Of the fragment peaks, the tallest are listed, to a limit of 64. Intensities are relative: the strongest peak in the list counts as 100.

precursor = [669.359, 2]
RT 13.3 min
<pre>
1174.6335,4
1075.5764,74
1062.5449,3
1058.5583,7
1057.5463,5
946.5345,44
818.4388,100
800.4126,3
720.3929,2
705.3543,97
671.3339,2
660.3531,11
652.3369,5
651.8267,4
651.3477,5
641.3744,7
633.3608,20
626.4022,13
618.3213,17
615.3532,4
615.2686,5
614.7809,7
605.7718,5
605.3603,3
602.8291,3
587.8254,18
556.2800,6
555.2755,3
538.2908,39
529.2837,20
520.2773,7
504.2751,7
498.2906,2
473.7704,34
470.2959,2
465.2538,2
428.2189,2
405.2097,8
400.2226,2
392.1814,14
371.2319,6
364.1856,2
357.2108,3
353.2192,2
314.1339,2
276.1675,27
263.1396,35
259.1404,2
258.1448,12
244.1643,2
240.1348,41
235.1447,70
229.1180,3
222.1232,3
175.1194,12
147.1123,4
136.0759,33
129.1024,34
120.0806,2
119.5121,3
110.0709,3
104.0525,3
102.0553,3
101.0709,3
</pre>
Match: YVEKLSNVETR (toss-up); else YVEKISNVETR (toss-up)
Ions assigned (top candidate):
<pre>
1174.6335,4 "y10"
1075.5764,74 "y9"
1062.5449,3 "b9"
1058.5583,7 "y9-NH3"
1057.5463,5 "n/a"
946.5345,44 "y8"
818.4388,100 "y7"
800.4126,3 "n/a"
720.3929,2 "b6"
705.3543,97 "y6"
671.3339,2 "n/a"
660.3531,11 "parent-H2O++"
652.3369,5 "n/a"
651.8267,4 "n/a"
651.3477,5 "n/a"
641.3744,7 "n/a"
633.3608,20 "b5"
626.4022,13 "n/a"
618.3213,17 "y5"
615.3532,4 "b5-H2O"
615.2686,5 "n/a"
614.7809,7 "n/a"
605.7718,5 "n/a"
605.3603,3 "n/a"
602.8291,3 "n/a"
587.8254,18 "y10++"
556.2800,6 "n/a"
555.2755,3 "n/a"
538.2908,39 "y9++"
529.2837,20 "y9-H2O++"
520.2773,7 "b4"
504.2751,7 "y4"
498.2906,2 "n/a"
473.7704,34 "y8++"
470.2959,2 "int. VEKL"
465.2538,2 "y8-NH3++"
428.2189,2 "n/a"
405.2097,8 "y3"
400.2226,2 "n/a"
392.1814,14 "b3"
371.2319,6 "int. EKL"
364.1856,2 "a3"
357.2108,3 "int. VEK"
353.2192,2 "int. EKL-H2O"
314.1339,2 "n/a"
276.1675,27 "y2"
263.1396,35 "b2"
259.1404,2 "y2-NH3"
258.1448,12 "int. EK"
244.1643,2 "n/a"
240.1348,41 "int. EK-H2O"
235.1447,70 "a2"
229.1180,3 "int. VE"
222.1232,3 "n/a"
175.1194,12 "y1"
147.1123,4 "n/a"
136.0759,33 "immonium Y"
129.1024,34 "n/a"
120.0806,2 "n/a"
119.5121,3 "n/a"
110.0709,3 "n/a"
104.0525,3 "n/a"
102.0553,3 "immonium E"
101.0709,3 "n/a"
</pre>

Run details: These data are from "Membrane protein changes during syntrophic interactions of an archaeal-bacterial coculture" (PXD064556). The study covers Nitratidesulfovibrio vulgaris str. Hildenborough and Methanococcus maripaludis S2. Sample conditions: treatment: monoculture; material: whole cells; medium: CCMA medium, anaerobic, 37 °C; time: stationary phase. For digestion, trypsin was used. Acquired on Orbitrap Exploris 480 with HCD.